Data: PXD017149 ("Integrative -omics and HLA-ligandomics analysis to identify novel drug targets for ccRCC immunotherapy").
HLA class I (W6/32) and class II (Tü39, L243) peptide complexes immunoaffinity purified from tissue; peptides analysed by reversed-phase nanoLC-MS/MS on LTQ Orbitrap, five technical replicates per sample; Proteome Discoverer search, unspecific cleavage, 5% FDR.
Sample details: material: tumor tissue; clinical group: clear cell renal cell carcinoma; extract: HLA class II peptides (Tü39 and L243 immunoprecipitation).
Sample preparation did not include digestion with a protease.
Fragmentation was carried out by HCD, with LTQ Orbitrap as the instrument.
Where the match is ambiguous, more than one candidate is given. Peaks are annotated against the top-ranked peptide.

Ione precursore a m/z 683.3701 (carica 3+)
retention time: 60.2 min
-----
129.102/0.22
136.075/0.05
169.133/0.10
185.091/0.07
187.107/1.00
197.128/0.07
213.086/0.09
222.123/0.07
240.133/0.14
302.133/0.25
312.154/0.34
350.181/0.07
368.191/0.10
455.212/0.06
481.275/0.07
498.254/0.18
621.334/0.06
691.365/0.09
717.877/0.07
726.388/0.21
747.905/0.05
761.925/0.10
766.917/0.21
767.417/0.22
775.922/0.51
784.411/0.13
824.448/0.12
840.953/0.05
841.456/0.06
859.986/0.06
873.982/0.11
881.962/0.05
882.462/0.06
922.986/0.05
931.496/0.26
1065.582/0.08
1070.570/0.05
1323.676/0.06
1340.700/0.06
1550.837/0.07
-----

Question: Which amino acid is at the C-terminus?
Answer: Alanine, A.

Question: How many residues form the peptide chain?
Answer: 18 residues long.

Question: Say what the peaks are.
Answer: y2 +PA (187.11), y3 +D (302.13), y5 +PV (498.25), y14++ (784.41), y15++ +I (840.95), b2 +[Gln->pyro-Glu]-QK (240.13), b3 +Q (368.19), b4 +I (481.28), b8 (1065.58), b11 +GSN (1323.68), b12++ +K (726.39), b13 +V (1550.84), b13++ (775.92), b14++ +P (824.45), b15++ +V (873.98), b16++ +D (931.50), b2-H2O (222.12), b3-H2O (350.18), b12-NH3++ (717.88), b13-H2O++ (766.92), b13-NH3++ (767.42), b16-NH3++ (922.99), VP-CO internal (169.13), DP-CO internal (185.09), VP internal (197.13), DP internal (213.09), PVD internal (312.15), y15++ 13C (841.46)

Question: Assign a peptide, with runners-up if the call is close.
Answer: {"[Gln->pyro-Glu]-QKQIWRIEGSNKVPVDPA": "confident, 99%"}

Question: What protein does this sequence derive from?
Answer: Gelsolin (GSN, P06396), residues 446 to 463.

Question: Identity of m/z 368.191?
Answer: The peak at m/z 368.191 is assigned to b3, which represents the first 3 residues (QKQ), charge 1+.

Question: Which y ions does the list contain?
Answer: y2, y3, y5, y14 and y15.